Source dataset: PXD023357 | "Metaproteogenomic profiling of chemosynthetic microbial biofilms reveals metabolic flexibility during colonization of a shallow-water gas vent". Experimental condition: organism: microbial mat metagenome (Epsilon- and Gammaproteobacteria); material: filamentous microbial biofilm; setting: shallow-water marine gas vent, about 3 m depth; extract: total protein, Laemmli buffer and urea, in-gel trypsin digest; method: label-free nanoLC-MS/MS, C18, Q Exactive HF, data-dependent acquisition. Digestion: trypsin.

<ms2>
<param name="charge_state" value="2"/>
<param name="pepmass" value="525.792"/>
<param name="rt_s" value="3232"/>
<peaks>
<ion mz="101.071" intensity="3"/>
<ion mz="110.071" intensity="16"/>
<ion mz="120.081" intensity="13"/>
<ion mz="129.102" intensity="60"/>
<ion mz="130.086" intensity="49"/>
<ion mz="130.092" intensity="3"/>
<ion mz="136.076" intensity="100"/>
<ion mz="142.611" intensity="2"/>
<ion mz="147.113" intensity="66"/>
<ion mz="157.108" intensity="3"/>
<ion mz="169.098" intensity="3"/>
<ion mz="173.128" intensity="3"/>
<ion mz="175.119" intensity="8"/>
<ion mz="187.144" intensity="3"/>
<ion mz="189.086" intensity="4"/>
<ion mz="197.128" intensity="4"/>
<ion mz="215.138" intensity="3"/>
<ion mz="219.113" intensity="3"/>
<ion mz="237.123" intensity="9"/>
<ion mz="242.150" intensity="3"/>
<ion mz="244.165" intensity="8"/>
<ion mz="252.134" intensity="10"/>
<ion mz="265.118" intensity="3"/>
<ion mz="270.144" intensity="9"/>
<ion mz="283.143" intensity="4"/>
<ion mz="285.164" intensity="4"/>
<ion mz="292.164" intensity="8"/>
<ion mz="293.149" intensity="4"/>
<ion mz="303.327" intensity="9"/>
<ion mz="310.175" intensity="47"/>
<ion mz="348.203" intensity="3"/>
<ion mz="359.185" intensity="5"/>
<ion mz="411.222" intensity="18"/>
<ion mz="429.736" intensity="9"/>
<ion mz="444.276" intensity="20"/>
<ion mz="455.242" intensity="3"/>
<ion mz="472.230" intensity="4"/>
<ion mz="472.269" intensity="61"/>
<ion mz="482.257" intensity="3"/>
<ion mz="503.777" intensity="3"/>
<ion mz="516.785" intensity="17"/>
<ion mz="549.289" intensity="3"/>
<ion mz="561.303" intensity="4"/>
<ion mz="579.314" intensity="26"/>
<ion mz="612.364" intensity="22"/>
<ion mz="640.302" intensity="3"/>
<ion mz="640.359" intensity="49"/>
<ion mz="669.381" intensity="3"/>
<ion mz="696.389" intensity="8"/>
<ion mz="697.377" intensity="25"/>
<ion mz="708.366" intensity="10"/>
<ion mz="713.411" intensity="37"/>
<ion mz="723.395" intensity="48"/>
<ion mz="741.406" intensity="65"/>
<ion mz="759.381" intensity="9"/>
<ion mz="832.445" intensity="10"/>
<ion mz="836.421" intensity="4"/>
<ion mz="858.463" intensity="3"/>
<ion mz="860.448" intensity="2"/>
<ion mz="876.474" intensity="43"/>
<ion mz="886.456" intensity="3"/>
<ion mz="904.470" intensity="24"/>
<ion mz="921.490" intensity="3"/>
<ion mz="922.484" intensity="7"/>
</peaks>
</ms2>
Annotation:
147.11	y1+
310.18	y2+
411.22	y3+
482.26	y4+
579.31	y5+
359.19	b3+
472.27	b4+
285.16	b5++
640.36	b6+
741.41	b7+
904.47	b8+
129.10	y1-H2O+
130.09	y1-NH3+
292.16	y2-H2O+
293.15	y2-NH3+
561.30	y5-H2O+
455.24	b4-NH3+
723.40	b7-H2O+
886.46	b8-H2O+
444.28	a4+
612.36	a6+
713.41	a7+
876.47	a8+
516.79	precursor-H2O++
169.10	internal-PA
237.12	internal-TY-CO
252.13	internal-PAT-H2O
265.12	internal-TY
270.14	internal-PAT
136.08	Y immonium
Best candidate: RMAIPATYK - near certain, 99%
PTMs: none
Molecular formula: C47H79N13O12S
Monoisotopic mass: 1049.5692 Da
Matched intensity: 81%
Bonds covered: 6 of 8
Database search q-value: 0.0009
Order not shown by the fragments: R1-A3